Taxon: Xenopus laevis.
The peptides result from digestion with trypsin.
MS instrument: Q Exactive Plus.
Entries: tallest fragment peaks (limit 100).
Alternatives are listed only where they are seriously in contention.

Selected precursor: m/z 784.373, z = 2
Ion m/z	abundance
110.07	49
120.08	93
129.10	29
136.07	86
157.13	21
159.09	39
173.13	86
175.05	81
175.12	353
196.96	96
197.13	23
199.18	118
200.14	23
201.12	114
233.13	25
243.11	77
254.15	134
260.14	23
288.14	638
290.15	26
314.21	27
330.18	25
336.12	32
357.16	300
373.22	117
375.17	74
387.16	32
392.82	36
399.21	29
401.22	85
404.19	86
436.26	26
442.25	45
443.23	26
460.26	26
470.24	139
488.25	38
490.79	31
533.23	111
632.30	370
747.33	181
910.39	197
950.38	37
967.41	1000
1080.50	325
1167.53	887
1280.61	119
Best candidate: ACLISLGYDVENDR [99%]
Elemental formula: C66H106N18O24S | Monoisotopic mass: 1566.7348 Da | Order not shown by the fragments: A1-C2
Explained peaks: imm Y = 136.07, int IS-CO = 173.13, b2 = 175.05, y1 = 175.12, int IS = 201.12, a3 = 260.14, b3 = 288.14, y2 = 290.15, int LIS = 314.21, int CLI = 330.18, int GYD = 336.12, a4 = 373.22, y3-NH3 = 387.16, b4 = 401.22, y3 = 404.19, b5-H2O = 470.24, b5 = 488.25, y4 = 533.23, y5 = 632.30, y6 = 747.33, y7 = 910.39, y8-NH3 = 950.38, y8 = 967.41, y9 = 1080.50, y10 = 1167.53, y11 = 1280.61